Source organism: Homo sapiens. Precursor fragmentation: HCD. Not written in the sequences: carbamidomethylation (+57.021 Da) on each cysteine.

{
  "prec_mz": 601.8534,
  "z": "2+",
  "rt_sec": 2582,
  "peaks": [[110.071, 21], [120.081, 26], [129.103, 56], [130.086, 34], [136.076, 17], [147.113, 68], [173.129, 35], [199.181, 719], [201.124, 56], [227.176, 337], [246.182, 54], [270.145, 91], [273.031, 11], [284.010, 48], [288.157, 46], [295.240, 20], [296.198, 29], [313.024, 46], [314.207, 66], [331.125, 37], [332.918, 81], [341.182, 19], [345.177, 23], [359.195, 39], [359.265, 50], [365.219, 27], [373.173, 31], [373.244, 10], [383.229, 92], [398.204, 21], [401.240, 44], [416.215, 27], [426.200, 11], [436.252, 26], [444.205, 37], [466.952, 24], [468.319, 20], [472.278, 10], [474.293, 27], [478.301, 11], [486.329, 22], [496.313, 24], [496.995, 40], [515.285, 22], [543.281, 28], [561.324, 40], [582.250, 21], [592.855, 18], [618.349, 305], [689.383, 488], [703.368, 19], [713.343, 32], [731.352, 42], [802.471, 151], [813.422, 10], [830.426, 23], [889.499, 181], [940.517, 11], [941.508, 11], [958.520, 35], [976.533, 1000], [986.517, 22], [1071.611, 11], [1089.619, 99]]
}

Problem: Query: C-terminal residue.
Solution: Lysine, written K.

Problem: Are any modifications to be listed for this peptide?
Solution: No, none to report.

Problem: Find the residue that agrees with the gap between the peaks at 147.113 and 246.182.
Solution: Gap of 99.069 observed, consistent with residue mass 99.068 for valine (V).

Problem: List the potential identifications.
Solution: ILSSLAGSDIVK (confidence 99%)

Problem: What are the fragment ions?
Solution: 976.533 is y10; 199.181 is a2; 689.383 is y7; 227.176 is b2; 618.349 is y6; 889.499 is y9; 802.471 is y8; 1089.619 is y11; 383.229 is b4-H2O; 270.145 is internal LSS-H2O; 147.113 is y1; 314.207 is b3; 129.103 is y1-H2O; 201.124 is internal LS; 246.182 is y2; 359.265 is y3; 288.157 is internal LSS; 401.240 is b4; 561.324 is y5; 359.195 is internal SSLA; 331.125 is internal AGSD; 958.520 is y10-H2O; 173.129 is internal LS-CO; 130.086 is y1-NH3; 373.173 is internal GSDI; 296.198 is b3-H2O; 474.293 is y4; 436.252 is y9-H2O(2+); 496.313 is b5-H2O; 1071.611 is y11-H2O; 373.244 is a4

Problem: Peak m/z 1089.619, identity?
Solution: m/z 1089.619: y11, the last 11 residues (LSSLAGSDIVK), charge 1+.

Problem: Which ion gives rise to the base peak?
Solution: Assignment for m/z 976.533: y10, i.e. the last 10 residues (SSLAGSDIVK), charge 1+.

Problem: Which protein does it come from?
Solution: Cerebellar degeneration-related protein 2 (CDR2, Q01850), residues 314 to 325.